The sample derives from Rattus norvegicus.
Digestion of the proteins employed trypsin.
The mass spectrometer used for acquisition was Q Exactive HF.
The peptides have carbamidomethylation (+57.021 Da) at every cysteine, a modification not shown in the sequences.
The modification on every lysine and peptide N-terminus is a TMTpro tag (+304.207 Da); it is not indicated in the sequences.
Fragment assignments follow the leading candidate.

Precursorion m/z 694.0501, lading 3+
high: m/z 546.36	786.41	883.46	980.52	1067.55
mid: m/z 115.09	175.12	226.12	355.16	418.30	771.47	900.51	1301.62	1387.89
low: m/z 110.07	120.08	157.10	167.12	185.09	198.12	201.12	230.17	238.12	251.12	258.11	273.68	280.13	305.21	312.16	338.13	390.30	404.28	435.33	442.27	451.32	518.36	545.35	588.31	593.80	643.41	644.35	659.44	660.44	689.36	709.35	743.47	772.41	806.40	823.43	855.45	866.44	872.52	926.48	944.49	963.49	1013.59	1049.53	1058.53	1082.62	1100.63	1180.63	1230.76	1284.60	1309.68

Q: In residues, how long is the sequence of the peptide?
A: 16 residues in total.

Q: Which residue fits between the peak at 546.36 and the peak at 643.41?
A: Taking the difference yields 97.05, in agreement with proline (P), residue mass 97.05.

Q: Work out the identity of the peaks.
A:
m/z 546.36: b2+
m/z 980.52: y9+
m/z 883.46: y8+
m/z 786.41: y7+
m/z 1067.55: y10+
m/z 900.51: b5+
m/z 418.30: b1+
m/z 355.16: internal PQE
m/z 226.12: internal QP
m/z 771.47: b4+
m/z 175.12: y1+
m/z 1180.63: y11+
m/z 518.36: a2+
m/z 689.36: y6+
m/z 866.44: y8-NH3+
m/z 305.21: cleaved tag
m/z 963.49: y9-NH3+
m/z 157.10: internal SP-CO
m/z 1309.68: y12+
m/z 1100.63: b7+
m/z 872.52: a5+
m/z 390.30: a1+
m/z 1013.59: b6+
m/z 588.31: y5+
m/z 185.09: internal SP
m/z 743.47: a4+
m/z 258.11: internal QE
m/z 201.12: internal IS
m/z 643.41: b3+
m/z 198.12: internal QP-CO
m/z 1049.53: y10-H2O+
m/z 1082.62: b7-H2O+

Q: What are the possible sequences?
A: LQPQEISPPPTANLDR
Estimated probability: 0.99
Probable second peptide in the scan: HMAQTANQDPASIMFN (3+, m/z 694.00): y2+ 280.13, b3+ 644.35, b4+ 772.41, b6+ 944.49, b7+ 1058.53, b9+ 1301.62